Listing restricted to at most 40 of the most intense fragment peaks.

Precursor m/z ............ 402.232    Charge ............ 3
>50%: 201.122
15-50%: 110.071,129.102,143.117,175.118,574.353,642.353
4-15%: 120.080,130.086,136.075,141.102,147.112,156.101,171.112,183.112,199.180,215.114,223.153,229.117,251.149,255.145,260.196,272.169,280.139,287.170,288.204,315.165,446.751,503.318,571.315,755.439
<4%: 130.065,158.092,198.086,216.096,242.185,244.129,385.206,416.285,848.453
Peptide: AVAAHIAGELPR (prob. 0.99)
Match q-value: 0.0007 | Precursor neutral mass: 1203.674 Da
Matched peaks: y1 (175.118) | y2 (272.169) | y5 (571.315) | y6 (642.353) | y7 (755.439) | y8++ (446.751) | b2 (171.112) | y1-NH3 (158.092) | y2-NH3 (255.145) | a2 (143.117) | internal AAH (280.139) | immonium H (110.071)

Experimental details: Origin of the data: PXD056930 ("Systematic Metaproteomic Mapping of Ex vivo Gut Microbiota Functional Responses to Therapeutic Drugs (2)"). Digestion protease: trypsin. The instrument in this experiment was Orbitrap Exploris 480; ions were fragmented by HCD.